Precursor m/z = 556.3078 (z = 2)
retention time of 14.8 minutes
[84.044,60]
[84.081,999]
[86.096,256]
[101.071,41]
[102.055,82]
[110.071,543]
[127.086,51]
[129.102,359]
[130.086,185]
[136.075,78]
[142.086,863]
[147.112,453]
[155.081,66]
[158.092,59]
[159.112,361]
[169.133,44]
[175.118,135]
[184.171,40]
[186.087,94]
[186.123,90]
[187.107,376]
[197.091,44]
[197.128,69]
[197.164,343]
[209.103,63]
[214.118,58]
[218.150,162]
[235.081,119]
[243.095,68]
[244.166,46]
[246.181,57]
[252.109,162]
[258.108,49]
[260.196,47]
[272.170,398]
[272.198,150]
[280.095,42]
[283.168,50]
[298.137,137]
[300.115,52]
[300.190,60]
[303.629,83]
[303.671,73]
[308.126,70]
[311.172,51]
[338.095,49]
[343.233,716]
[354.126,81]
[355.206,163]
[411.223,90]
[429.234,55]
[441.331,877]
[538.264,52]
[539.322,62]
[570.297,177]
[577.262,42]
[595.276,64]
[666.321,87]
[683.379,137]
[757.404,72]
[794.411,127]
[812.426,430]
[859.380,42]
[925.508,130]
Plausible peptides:
  K(+58.01)IEISQHAK (prob. 75%)
  something unlisted (prob. 25%)
Measured neutral mass: 1110.601 Da
Assigned peaks: 84.08 Imm-K-NH3; 110.07 Imm-H; 147.11 y1; 812.43 y7; 159.11 a1; 129.10 y1-H2O; 86.10 Imm-L/I; 130.09 y1-NH3; 570.30 y5; 355.21 y3; 218.15 y2; 272.20 a2; 683.38 y6; 925.51 y8; 794.41 y7-H2O; 411.22 b3-H2O; 102.06 Imm-E; 757.40 b6; 84.04 Imm-E-H2O; 300.19 b2; 429.23 b3; 283.17 b2-NH3; 101.07 Imm-Q

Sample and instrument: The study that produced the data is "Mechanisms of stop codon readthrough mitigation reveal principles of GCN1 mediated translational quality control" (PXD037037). The study covers Caenorhabditis elegans and Homo sapiens. The digesting enzyme was trypsin. The spectra come from Q Exactive HF, and fragmentation was by HCD.